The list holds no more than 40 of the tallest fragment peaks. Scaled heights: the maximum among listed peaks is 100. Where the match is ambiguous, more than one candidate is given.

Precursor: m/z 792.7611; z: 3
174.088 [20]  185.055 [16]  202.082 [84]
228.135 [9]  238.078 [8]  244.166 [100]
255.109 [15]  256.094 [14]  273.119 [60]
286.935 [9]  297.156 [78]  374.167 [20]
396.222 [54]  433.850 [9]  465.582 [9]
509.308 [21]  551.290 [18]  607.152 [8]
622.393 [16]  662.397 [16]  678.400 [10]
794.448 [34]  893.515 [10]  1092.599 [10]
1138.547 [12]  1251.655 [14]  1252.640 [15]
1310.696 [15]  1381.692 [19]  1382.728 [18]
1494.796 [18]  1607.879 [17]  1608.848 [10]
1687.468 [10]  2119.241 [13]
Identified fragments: 174.088 (a2); 185.055 (b2-NH3); 202.082 (b2); 228.135 (int(QV)); 244.166 (y2); 255.109 (b3-H2O); 256.094 (b3-NH3); 273.119 (b3); 297.156 (int(PAQ)); 374.167 (b4); 396.222 (int(PAQV)); 509.308 (int(PAQVL)); 622.393 (int(PAQVLL)); 662.397 (y6-H2O); 794.448 (y8); 893.515 (y9); 1092.599 (y11); 1310.696 (y12); 1494.796 (y14); 1607.879 (y15)
Best match: NSATPAQVLLAW[Dioxidation]AQVGGHSVIPK
Estimated confidence: low, 40%

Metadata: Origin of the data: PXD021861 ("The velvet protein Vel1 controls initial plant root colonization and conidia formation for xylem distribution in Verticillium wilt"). Origin (species): Verticillium dahliae JR2. Proteolytic enzyme: trypsin. Instrument used: Q Exactive HF. Fragments with a clear isotope pattern were recalculated as singly charged ions.